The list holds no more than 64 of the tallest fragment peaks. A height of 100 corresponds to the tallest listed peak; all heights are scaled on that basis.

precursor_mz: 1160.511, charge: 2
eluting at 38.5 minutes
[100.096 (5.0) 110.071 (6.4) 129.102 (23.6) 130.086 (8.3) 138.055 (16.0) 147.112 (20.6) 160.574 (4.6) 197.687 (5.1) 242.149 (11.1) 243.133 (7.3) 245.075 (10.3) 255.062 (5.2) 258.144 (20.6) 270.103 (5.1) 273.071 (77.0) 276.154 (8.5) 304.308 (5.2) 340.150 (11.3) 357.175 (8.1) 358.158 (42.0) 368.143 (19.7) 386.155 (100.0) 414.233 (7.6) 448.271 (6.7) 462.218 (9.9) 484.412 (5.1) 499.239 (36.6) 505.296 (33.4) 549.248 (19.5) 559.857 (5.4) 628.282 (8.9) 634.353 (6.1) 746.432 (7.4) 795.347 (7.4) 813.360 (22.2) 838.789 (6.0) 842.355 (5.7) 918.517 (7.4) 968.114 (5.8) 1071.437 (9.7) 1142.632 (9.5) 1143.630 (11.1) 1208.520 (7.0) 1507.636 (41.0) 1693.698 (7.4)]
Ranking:
#1 [Acetyl]-DDIIENAPTTHTEEYSGEEK (prob. 85%)
Chemical formula: C97H146N24O42
Theoretical neutral mass: 2319.0026 Da
Order taken from the database: D1-D2, N6-A7, P8-T10, T12-Y15, G17-E18
Peaks accounted for:
386.16 → b3
273.07 → b2
358.16 → a3
1507.64 → y13
499.24 → b4
129.10 → y1-18
813.36 → b7
147.11 → y1
258.14 → y2-18
368.14 → b3-18
549.25 → y5
245.08 → a2
462.22 → y4
1071.44 → y9
628.28 → b5
276.15 → y2
130.09 → y1-17
357.18 → internal IEN
795.35 → b7-18
243.13 → internal IE
1208.52 → y10
110.07 → imm(H)
255.06 → b2-18

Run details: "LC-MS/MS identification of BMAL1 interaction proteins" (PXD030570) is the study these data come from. The sample was taken from Homo sapiens. The digesting enzyme was trypsin. Run on Q Exactive, fragmented with HCD.